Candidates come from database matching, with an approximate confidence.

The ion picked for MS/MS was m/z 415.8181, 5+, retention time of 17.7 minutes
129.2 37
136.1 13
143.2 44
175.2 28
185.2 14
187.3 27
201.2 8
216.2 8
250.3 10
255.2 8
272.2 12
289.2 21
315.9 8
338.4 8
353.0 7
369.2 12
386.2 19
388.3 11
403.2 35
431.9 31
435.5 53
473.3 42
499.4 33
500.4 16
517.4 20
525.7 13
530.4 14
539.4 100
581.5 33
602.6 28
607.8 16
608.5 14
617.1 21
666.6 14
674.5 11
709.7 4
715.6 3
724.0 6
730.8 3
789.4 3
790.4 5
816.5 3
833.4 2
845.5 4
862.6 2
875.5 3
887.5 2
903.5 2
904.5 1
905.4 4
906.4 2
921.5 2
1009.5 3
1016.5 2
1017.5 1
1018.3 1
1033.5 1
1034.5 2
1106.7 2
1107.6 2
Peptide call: FRREEDAEKAVIDLNNR [confident]
Elemental formula: C87H143N29O30
Monoisotopic mass: 2074.0556 Da
Precursor mass error: -0.7 ppm
Cleavages seen: 9 of 16
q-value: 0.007
Protein's organism: Mus musculus
Precursor neutral mass: 2074.054 Da
Residues whose order the peaks leave open: F1-R3, E4-D6, A7-E8, I12-L14
Assignments:
129.2 37 ?
136.1 13 ?
143.2 44 ?
175.2 28 y1
185.2 14 ?
187.3 27 ?
201.2 8 ?
216.2 8 ?
250.3 10 ?
255.2 8 ?
272.2 12 y2-NH3
289.2 21 y2
315.9 8 ?
338.4 8 ?
353.0 7 ?
369.2 12 ?
386.2 19 y3-NH3
388.3 11 b9+++
403.2 35 y3
431.9 31 ?
435.5 53 ?
473.3 42 ?
499.4 33 ?
500.4 16 ?
517.4 20 b8++
525.7 13 ?
530.4 14 ?
539.4 100 y14+++
581.5 33 b9++
602.6 28 ?
607.8 16 b10-H2O++
608.5 14 ?
617.1 21 b10++
666.6 14 b11++
674.5 11 ?
709.7 4 ?
715.6 3 ?
724.0 6 ?
730.8 3 ?
789.4 3 ?
790.4 5 ?
816.5 3 b6-NH3
833.4 2 b6
845.5 4 ?
862.6 2 ?
875.5 3 ?
887.5 2 ?
903.5 2 ?
904.5 1 ?
905.4 4 ?
906.4 2 ?
921.5 2 ?
1009.5 3 ?
1016.5 2 ?
1017.5 1 ?
1018.3 1 ?
1033.5 1 b8
1034.5 2 ?
1106.7 2 ?
1107.6 2 ?

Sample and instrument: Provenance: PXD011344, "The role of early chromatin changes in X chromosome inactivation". Source organism: Mus musculus. Nuclear extracts, anti-FLAG M2 magnetic bead IP, on-bead trypsin/LysC digestion, C18 StageTip desalting; nano-LC on 50 cm C18 column, 100 min gradient, Orbitrap Fusion with HCD fragmentation and ion trap MS2; label-free quantification. Sample conditions: strain: TX1072 female embryonic stem cell line or derived clone; material: embryonic stem cell nuclear extract; extract: anti-FLAG immunoprecipitation, on-bead digest. Proteins were subjected to digestion with trypsin. Run on Orbitrap Fusion, fragmented with HCD. Fragment m/z values are accurate only to about 0.5.